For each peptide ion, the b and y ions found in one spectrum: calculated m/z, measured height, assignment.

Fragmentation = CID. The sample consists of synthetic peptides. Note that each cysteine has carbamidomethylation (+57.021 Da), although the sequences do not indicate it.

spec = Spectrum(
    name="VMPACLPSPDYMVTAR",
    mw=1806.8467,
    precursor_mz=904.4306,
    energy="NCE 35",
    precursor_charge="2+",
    msms={
    347.20: (5, "y3+"),
    399.21: (6, "b4+"),
    446.27: (6, "y4+"),
    476.73: (3, "y8++"),
    520.25: (1, "y9++"),
    559.24: (18, "b5+"),
    568.77: (1, "y10++"),
    577.31: (11, "y5+"),
    625.32: (5, "y11++"),
    672.32: (149, "b6+"),
    705.33: (9, "y12++"),
    740.38: (17, "y6+"),
    769.37: (13, "b7+"),
    789.38: (999, "y14++"),
    854.90: (10, "y15++"),
    855.40: (27, "y7+"),
    856.41: (23, "b8+"),
    952.46: (30, "y8+"),
    953.46: (15, "b9+"),
    1039.49: (15, "y9+"),
    1068.49: (3, "b10+"),
    1136.54: (407, "y10+"),
    1231.55: (7, "b11+"),
    1249.62: (45, "y11+"),
    1362.59: (3, "b12+"),
    1409.66: (24, "y12+"),
    1461.66: (10, "b13+"),
    1480.69: (4, "y13+"),
    1562.71: (4, "b14+"),
    1577.75: (7, "y14+"),
    1633.74: (4, "b15+")
}
)

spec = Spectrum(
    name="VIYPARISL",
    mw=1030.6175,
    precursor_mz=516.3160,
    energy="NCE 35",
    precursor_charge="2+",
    msms={
    213.16: (282, "b2+"),
    219.13: (13, "y2+"),
    280.18: (1, "y5++"),
    328.71: (44, "y6++"),
    332.22: (30, "y3+"),
    350.71: (1, "b6++"),
    376.22: (290, "b3+"),
    407.25: (6, "b7++"),
    410.24: (999, "y7++"),
    450.77: (103, "b8++"),
    466.78: (14, "y8++"),
    473.28: (6, "b4+"),
    488.32: (34, "y4+"),
    544.31: (6, "b5+"),
    559.36: (20, "y5+"),
    656.41: (795, "y6+"),
    700.41: (12, "b6+"),
    813.50: (23, "b7+"),
    819.47: (743, "y7+"),
    900.53: (20, "b8+"),
    932.56: (6, "y8+")
}
)

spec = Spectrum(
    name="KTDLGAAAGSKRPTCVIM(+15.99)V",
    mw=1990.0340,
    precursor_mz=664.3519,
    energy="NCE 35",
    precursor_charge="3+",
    msms={
    230.15: (7, "b2+"),
    258.14: (1, "b5++"),
    265.12: (104, "y2+"),
    329.18: (6, "b7++"),
    345.18: (33, "b3+"),
    364.70: (5, "b8++"),
    378.21: (33, "y3+"),
    393.21: (3, "b9++"),
    458.26: (23, "b4+"),
    477.27: (7, "y4+"),
    496.26: (8, "y8++"),
    515.28: (13, "b5+"),
    560.30: (26, "y9++"),
    578.83: (76, "b12++"),
    586.32: (28, "b6+"),
    603.82: (100, "y10++"),
    627.35: (14, "b13++"),
    632.33: (66, "y11++"),
    637.30: (146, "y5+"),
    657.36: (10, "b7+"),
    677.88: (16, "b14++"),
    703.37: (15, "y13++"),
    728.39: (29, "b8+"),
    738.35: (10, "y6+"),
    738.89: (10, "y14++"),
    757.89: (13, "b15++"),
    767.40: (104, "y15++"),
    785.42: (29, "b9+"),
    807.43: (254, "b16++"),
    823.94: (147, "y16++"),
    835.41: (31, "y7+"),
    863.97: (999, "b17++"),
    872.45: (40, "b10+"),
    881.45: (192, "y17++"),
    931.98: (704, "y18++"),
    937.48: (95, "b18++"),
    991.51: (11, "y8+"),
    1000.54: (15, "b11+"),
    1119.60: (2, "y9+"),
    1156.64: (4, "b12+"),
    1206.63: (1, "y10+"),
    1253.70: (1, "b13+"),
    1263.65: (2, "y11+"),
    1334.69: (1, "y12+"),
    1354.74: (1, "b14+"),
    1514.77: (1, "b15+"),
    1533.79: (1, "y15+"),
    1613.84: (1, "b16+"),
    1646.87: (1, "y16+")
}
)

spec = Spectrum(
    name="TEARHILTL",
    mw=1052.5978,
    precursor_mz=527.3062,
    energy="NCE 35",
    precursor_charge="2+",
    msms={
    231.10: (46, "b2+"),
    233.15: (330, "y2+"),
    298.15: (17, "b5++"),
    302.13: (8, "b3+"),
    346.23: (80, "y3+"),
    354.69: (280, "b6++"),
    411.24: (775, "b7++"),
    412.26: (165, "y7++"),
    458.24: (43, "b4+"),
    459.32: (19, "y4+"),
    461.76: (999, "b8++"),
    476.78: (17, "y8++"),
    595.29: (198, "b5+"),
    596.38: (69, "y5+"),
    708.38: (438, "b6+"),
    752.48: (20, "y6+"),
    821.46: (631, "b7+"),
    823.51: (107, "y7+"),
    922.51: (13, "b8+"),
    952.56: (2, "y8+")
}
)

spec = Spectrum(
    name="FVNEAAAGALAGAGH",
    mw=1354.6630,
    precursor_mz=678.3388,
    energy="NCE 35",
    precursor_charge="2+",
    msms={
    213.10: (41, "y2+"),
    247.14: (36, "b2+"),
    284.14: (59, "y3+"),
    327.17: (1, "y8++"),
    341.16: (327, "y4+"),
    361.19: (42, "b3+"),
    398.21: (1, "y10++"),
    412.19: (330, "y5+"),
    490.23: (98, "b4+"),
    498.25: (10, "y12++"),
    525.28: (339, "y6+"),
    555.27: (141, "y13++"),
    561.27: (244, "b5+"),
    596.32: (237, "y7+"),
    632.30: (314, "b6+"),
    653.34: (999, "y8+"),
    703.34: (340, "b7+"),
    724.37: (706, "y9+"),
    760.36: (121, "b8+"),
    795.41: (691, "y10+"),
    831.40: (208, "b9+"),
    866.45: (339, "y11+"),
    944.48: (289, "b10+"),
    995.49: (91, "y12+"),
    1015.52: (422, "b11+"),
    1072.54: (91, "b12+"),
    1109.53: (218, "y13+"),
    1143.58: (78, "b13+"),
    1200.60: (22, "b14+"),
    1208.60: (2, "y14+")
}
)

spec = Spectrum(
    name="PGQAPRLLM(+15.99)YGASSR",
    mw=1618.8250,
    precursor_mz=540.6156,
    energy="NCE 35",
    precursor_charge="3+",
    msms={
    155.08: (12, "b2+"),
    175.10: (16, "y3++"),
    175.12: (16, "y1+"),
    239.12: (7, "y5++"),
    262.15: (21, "y2+"),
    283.14: (168, "b3+"),
    304.17: (20, "b6++"),
    320.66: (25, "y6++"),
    349.18: (42, "y3+"),
    354.18: (132, "b4+"),
    360.71: (16, "b7++"),
    394.17: (64, "y7++"),
    417.25: (59, "b8++"),
    420.22: (61, "y4+"),
    450.72: (43, "y8++"),
    451.23: (24, "b5+"),
    477.24: (197, "y5+"),
    490.77: (131, "b9++"),
    507.26: (56, "y9++"),
    572.30: (56, "b10++"),
    585.31: (15, "y10++"),
    600.81: (44, "b11++"),
    607.33: (23, "b6+"),
    633.83: (990, "y11++"),
    636.33: (53, "b12++"),
    640.30: (148, "y6+"),
    669.35: (509, "y12++"),
    679.85: (37, "b13++"),
    720.42: (29, "b7+"),
    723.36: (48, "b14++"),
    733.38: (719, "y13++"),
    761.89: (999, "y14++"),
    787.34: (49, "y7+"),
    833.50: (30, "b8+"),
    900.42: (4, "y8+"),
    980.53: (21, "b9+"),
    1013.51: (6, "y9+"),
    1200.62: (2, "b11+"),
    1358.69: (1, "b13+")
}
)

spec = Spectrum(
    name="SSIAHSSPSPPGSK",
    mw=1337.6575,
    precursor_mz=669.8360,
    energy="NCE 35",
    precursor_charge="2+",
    msms={
    234.14: (20, "y2+"),
    288.16: (63, "b3+"),
    291.17: (26, "y3+"),
    335.18: (4, "y7++"),
    359.19: (59, "b4+"),
    384.19: (1, "b8++"),
    388.22: (149, "y4+"),
    422.21: (1, "y9++"),
    476.23: (11, "b10++"),
    485.27: (787, "y5+"),
    490.74: (422, "y10++"),
    496.25: (369, "b5+"),
    524.76: (9, "b11++"),
    526.26: (253, "y11++"),
    553.27: (10, "b12++"),
    572.30: (71, "y6+"),
    582.80: (130, "y12++"),
    583.28: (381, "b6+"),
    596.78: (15, "b13++"),
    626.32: (40, "y13++"),
    756.39: (559, "y8+"),
    767.37: (20, "b8+"),
    843.42: (999, "y9+"),
    854.40: (311, "b9+"),
    951.45: (28, "b10+"),
    980.48: (483, "y10+"),
    1048.51: (16, "b11+"),
    1051.52: (127, "y11+"),
    1105.53: (30, "b12+"),
    1164.60: (9, "y12+"),
    1192.56: (48, "b13+")
}
)

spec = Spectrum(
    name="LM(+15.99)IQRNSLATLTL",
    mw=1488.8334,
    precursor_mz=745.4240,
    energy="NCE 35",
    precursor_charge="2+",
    msms={
    233.15: (50, "y2+"),
    261.13: (10, "b2+"),
    346.23: (59, "y3+"),
    374.21: (8, "b3+"),
    430.23: (14, "b7++"),
    447.28: (64, "y4+"),
    486.77: (18, "b8++"),
    494.79: (1, "y9++"),
    502.27: (14, "b4+"),
    518.32: (57, "y5+"),
    522.29: (38, "b9++"),
    558.82: (34, "y10++"),
    572.81: (339, "b10++"),
    615.36: (133, "y11++"),
    629.35: (242, "b11++"),
    631.40: (34, "y6+"),
    658.37: (80, "b5+"),
    679.88: (999, "b12++"),
    688.88: (16, "y12++"),
    718.43: (95, "y7+"),
    772.41: (33, "b6+"),
    832.48: (7, "y8+"),
    859.45: (48, "b7+"),
    972.53: (217, "b8+"),
    988.58: (16, "y9+"),
    1043.57: (353, "b9+"),
    1116.64: (12, "y10+"),
    1144.61: (231, "b10+"),
    1229.72: (28, "y11+"),
    1257.70: (130, "b11+"),
    1358.75: (1, "b12+")
}
)

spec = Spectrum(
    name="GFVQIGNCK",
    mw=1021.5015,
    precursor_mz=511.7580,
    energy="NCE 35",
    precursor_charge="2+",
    msms={
    147.11: (4, "y1+"),
    205.10: (163, "b2+"),
    239.61: (1, "y4++"),
    296.15: (3, "y5++"),
    304.17: (269, "b3+"),
    307.14: (103, "y2+"),
    360.18: (46, "y6++"),
    409.71: (473, "y7++"),
    421.19: (289, "y3+"),
    432.22: (155, "b4+"),
    478.21: (999, "y4+"),
    483.25: (18, "y8++"),
    545.31: (550, "b5+"),
    591.29: (498, "y5+"),
    602.33: (194, "b6+"),
    716.37: (61, "b7+"),
    719.35: (553, "y6+"),
    818.42: (162, "y7+"),
    876.40: (31, "b8+"),
    965.49: (1, "y8+")
}
)

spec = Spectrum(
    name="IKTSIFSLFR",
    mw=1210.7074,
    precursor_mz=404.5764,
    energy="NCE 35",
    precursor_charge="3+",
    msms={
    175.12: (21, "y1+"),
    215.64: (6, "b4++"),
    218.14: (54, "y3++"),
    242.19: (50, "b2+"),
    261.66: (279, "y4++"),
    272.18: (123, "b5++"),
    322.19: (543, "y2+"),
    335.19: (907, "y5++"),
    343.23: (4, "b3+"),
    345.71: (470, "b6++"),
    389.23: (135, "b7++"),
    391.73: (19, "y6++"),
    430.27: (26, "b4+"),
    435.25: (295, "y7++"),
    435.27: (295, "y3+"),
    445.77: (99, "b8++"),
    485.77: (69, "y8++"),
    519.31: (4, "b9++"),
    522.30: (999, "y4+"),
    543.35: (433, "b5+"),
    549.82: (96, "y9++"),
    669.37: (174, "y5+"),
    690.42: (142, "b6+"),
    777.45: (34, "b7+"),
    782.46: (6, "y6+"),
    890.53: (4, "b8+")
}
)

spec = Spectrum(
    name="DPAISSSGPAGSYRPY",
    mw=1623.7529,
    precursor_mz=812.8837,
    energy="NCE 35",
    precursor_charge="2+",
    msms={
    279.13: (224, "y2+"),
    284.12: (243, "b3+"),
    397.21: (252, "b4+"),
    435.24: (174, "y3+"),
    455.72: (1, "y8++"),
    484.24: (186, "y9++"),
    484.24: (186, "b5+"),
    571.27: (51, "y11++"),
    571.27: (51, "b6+"),
    598.30: (184, "y4+"),
    614.78: (18, "y12++"),
    658.30: (124, "b7+"),
    671.33: (85, "y13++"),
    673.82: (182, "b14++"),
    685.33: (138, "y5+"),
    706.84: (54, "y14++"),
    715.33: (168, "b8+"),
    722.35: (59, "b15++"),
    742.35: (320, "y6+"),
    755.37: (58, "y15++"),
    883.42: (221, "b10+"),
    910.44: (515, "y8+"),
    940.44: (100, "b11+"),
    967.46: (568, "y9+"),
    1027.47: (120, "b12+"),
    1054.50: (311, "y10+"),
    1141.53: (314, "y11+"),
    1190.53: (125, "b13+"),
    1228.56: (999, "y12+"),
    1341.64: (75, "y13+"),
    1346.63: (517, "b14+"),
    1412.68: (19, "y14+")
}
)